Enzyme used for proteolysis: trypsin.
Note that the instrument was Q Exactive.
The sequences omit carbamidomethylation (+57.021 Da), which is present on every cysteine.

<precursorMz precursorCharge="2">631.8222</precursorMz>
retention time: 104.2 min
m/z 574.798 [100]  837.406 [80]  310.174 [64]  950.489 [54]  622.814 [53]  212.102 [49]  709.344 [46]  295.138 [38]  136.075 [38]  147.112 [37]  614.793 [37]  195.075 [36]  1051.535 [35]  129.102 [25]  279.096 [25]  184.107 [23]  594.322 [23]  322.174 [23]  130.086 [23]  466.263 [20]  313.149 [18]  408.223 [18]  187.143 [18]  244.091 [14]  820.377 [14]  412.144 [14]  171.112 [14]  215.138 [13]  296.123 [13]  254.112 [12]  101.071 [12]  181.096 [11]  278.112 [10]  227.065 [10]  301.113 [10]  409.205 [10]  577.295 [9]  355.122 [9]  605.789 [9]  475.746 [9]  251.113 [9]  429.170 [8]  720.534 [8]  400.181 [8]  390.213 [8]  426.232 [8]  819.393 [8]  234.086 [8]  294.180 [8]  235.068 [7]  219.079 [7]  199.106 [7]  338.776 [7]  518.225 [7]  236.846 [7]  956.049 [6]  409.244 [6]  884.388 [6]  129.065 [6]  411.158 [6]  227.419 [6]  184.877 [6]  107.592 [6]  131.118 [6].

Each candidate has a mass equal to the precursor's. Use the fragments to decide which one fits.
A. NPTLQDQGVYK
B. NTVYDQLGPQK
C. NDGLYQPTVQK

A, that is, NPTLQDQGVYK.

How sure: 99%
Fragment assignments: {"147.112": "y1", "310.174": "y2", "409.244": "y3", "466.263": "y4", "594.322": "y5", "709.344": "y6", "837.406": "y7", "950.489": "y8", "475.746": "y8^2", "1051.535": "y9", "574.798": "y10^2", "212.102": "b2", "313.149": "b3", "426.232": "b4", "129.102": "y1-H2O", "130.086": "y1-NH3", "577.295": "y5-NH3", "819.393": "y7-H2O", "820.377": "y7-NH3", "195.075": "b2-NH3", "295.138": "b3-H2O", "296.123": "b3-NH3", "408.223": "b4-H2O", "409.205": "b4-NH3", "184.107": "a2", "622.814": "parent-H2O^2", "171.112": "internal-PT-CO", "181.096": "internal-PT-H2O", "187.143": "internal-TL-CO", "199.106": "internal-PT", "215.138": "internal-TL", "244.091": "internal-QD", "301.113": "internal-DQG", "400.181": "internal-DQGV", "429.170": "internal-QDQG", "101.071": "immonium Q", "136.075": "immonium Y"}